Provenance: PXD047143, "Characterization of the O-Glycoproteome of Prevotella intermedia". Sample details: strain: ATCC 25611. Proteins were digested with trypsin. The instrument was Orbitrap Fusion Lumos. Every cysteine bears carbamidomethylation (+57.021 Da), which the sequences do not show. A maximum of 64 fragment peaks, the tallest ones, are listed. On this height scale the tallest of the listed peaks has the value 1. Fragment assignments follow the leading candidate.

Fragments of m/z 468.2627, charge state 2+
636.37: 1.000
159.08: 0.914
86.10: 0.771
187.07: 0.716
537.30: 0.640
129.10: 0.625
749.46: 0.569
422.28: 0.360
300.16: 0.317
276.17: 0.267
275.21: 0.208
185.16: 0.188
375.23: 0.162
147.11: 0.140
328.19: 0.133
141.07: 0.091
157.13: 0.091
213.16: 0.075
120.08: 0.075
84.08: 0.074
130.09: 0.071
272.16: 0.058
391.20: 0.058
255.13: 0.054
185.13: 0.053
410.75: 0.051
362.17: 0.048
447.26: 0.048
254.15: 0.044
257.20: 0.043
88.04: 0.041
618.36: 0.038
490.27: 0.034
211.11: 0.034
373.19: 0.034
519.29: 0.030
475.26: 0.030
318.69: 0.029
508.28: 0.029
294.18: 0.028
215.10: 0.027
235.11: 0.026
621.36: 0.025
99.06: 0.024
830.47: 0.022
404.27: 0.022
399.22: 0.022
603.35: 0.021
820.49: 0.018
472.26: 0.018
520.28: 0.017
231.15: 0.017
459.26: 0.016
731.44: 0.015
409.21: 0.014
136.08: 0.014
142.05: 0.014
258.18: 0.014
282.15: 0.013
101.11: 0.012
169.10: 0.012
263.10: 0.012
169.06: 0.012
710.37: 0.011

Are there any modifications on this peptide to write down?
None to report.

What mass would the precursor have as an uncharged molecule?
934.511 Da, which is the difference m/z − 1.00728 multiplied by 2.

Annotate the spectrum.
y1+: 147.11
y2+: 275.21
y3+: 422.28
y4+: 537.30
y5+: 636.37
y5++: 318.69
y6+: 749.46
y6++: 375.23
y7+: 820.49
y7++: 410.75
b2+: 187.07
b3+: 300.16
b4+: 399.22
y1-H2O+: 129.10
y1-NH3+: 130.09
y2-H2O+: 257.20
y2-NH3+: 258.18
y3-H2O+: 404.27
y4-H2O+: 519.29
y4-NH3+: 520.28
y5-H2O+: 618.36
y6-H2O+: 731.44
b2-H2O+: 169.06
b3-H2O+: 282.15
a1+: 88.04
a2+: 159.08
a3+: 272.16
p-H2O++: 459.26
internal AL-CO: 157.13
internal AL: 185.13
internal LV-CO: 185.16
internal LV: 213.16
internal VD: 215.10
internal DF-CO: 235.11
internal DF: 263.10
internal FK: 276.17
internal LVD: 328.19
internal VDF: 362.17
internal DFK: 391.20
internal LVDF: 475.26
internal VDFK: 490.27
Imm-K-NH3: 84.08
Imm-L/I: 86.10
Imm-K: 101.11
Imm-F: 120.08

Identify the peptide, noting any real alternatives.
DALVDFKK [almost certain]

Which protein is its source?
Signal peptide peptidase SppA (sppA, A0AAJ3RRQ2), residues 118 to 125; it is shared, with other genes numbering 2.

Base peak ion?
The identity of the m/z 636.37 peak is y5+: the last 5 residues (VDFKK), charge 1+.